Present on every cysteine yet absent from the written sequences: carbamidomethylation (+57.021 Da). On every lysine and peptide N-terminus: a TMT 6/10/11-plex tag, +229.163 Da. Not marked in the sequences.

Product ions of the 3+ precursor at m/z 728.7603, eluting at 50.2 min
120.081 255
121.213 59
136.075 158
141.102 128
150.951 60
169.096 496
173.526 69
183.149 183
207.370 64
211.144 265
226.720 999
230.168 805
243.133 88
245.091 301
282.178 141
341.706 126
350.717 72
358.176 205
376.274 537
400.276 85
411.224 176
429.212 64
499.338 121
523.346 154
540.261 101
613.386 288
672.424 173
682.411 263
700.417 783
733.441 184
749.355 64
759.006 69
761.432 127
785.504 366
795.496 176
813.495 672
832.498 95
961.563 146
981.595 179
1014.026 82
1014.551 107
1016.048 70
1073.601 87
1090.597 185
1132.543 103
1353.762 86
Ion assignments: 376.274 y1, 523.346 y2, 733.441 y4, 832.498 y5, 961.563 y6, 1090.597 y7, 400.276 b2, 499.338 b3, 613.386 b4, 700.417 b5, 813.495 b6, 981.595 b8, 1353.762 y10-H2O, 682.411 b5-H2O, 795.496 b6-H2O, 672.424 a5, 785.504 a6, 141.102 int PA-CO, 169.096 int PA, 183.149 int IP-CO, 211.144 int IP, 243.133 int IE, 282.178 int IPA, 358.176 int N(-17.03)IF, 411.224 int PAIE, 540.261 int PAIEE, 120.081 F immonium, 230.168 cleaved tag
Call: IGVNSIPAIEEVN(-17.03)IFK
Match probability: 75%
Next best: other 25%
Measured neutral mass: 2183.259 Da

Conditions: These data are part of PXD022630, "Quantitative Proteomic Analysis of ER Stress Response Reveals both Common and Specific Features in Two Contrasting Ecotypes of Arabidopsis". The sample was taken from Arabidopsis thaliana. Experimental condition: material: whole seedlings. The digestion used trypsin. Measured on Q Exactive (HCD).